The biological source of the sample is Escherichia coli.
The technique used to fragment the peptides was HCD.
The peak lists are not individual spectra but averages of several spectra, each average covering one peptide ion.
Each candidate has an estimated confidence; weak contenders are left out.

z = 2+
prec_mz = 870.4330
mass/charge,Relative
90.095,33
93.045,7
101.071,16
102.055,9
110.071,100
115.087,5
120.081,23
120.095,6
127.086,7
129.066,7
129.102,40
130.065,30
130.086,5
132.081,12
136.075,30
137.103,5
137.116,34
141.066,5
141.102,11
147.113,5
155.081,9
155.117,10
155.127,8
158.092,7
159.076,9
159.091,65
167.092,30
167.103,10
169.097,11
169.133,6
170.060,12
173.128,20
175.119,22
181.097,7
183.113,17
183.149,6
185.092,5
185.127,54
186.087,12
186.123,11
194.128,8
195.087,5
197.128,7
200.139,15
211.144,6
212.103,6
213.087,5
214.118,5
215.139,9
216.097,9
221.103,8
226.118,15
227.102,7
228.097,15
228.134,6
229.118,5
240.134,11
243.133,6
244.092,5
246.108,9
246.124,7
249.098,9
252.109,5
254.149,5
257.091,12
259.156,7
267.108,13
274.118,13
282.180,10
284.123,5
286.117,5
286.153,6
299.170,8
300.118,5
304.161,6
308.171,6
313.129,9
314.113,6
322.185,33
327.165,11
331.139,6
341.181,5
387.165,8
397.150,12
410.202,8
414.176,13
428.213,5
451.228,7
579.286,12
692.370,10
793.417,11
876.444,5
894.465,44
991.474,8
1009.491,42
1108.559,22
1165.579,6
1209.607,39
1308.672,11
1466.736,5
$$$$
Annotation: y1 +R(+10) (185.13), y2 +H (322.19), y3 +E (451.23), y4 +Q (579.29), y5 +I (692.37), y6 +T (793.42), y7 +T (894.47), y8 +D (1009.49), y9 +V (1108.56), y10 +T (1209.61), y11 +V (1308.67), y13 +GT (1466.74), b2 +WS (274.12), b3 +G (331.14), y8-H2O (991.47), b3-H2O (313.13), b4-H2O (414.18), a2 (246.12), int. SGT-H2O (228.10), int. SGT (246.11), imm(Q) (101.07), imm(E) (102.06), imm(H) (110.07), imm(W) (159.09)
Proposed peptide: WSGTVTVDTTIQEHR(+10), probability 0.99
Monoisotopic mass: 1738.8514 Da; Share of listed intensity explained: 42%; Species: Escherichia coli; Order taken from the database: W1-S2